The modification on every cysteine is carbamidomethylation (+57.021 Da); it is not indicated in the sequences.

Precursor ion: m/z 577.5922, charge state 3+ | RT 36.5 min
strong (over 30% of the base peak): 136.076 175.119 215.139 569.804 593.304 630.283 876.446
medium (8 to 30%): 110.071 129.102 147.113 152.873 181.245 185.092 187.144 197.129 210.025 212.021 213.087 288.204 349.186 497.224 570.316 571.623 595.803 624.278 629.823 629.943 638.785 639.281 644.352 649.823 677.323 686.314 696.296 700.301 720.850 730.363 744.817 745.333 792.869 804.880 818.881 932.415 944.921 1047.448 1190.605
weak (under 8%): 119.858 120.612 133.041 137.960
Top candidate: EIPDGTADSDHPSFSR
Certainty: almost certain, 99%
Calculated monoisotopic mass: 1729.7544 Da
Cleavages seen: 8 of 15
Protein's organism: Toxoplasma gondii
Observed mass: 1729.755 Da
Order not shown by the fragments: E1-I2, G5-A7, S9-D10, P12-S15
Matched peaks: y5 = 593.304, a2 = 215.139, y1 = 175.119, immonium H = 110.071, y13 2+ = 696.296, y12 2+ 13C = 639.281, y6 = 730.363, y12 2+ = 638.785, y9 = 1047.448, y14 2+ = 744.817, y8 = 932.415

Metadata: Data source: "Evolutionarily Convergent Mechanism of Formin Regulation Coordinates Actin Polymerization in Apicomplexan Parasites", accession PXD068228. The sample under study is from Toxoplasma gondii ME49. Experimental condition: strain: ME49; extract: in-gel tryptic digest. Protease used: trypsin. Data were collected on Orbitrap Eclipse.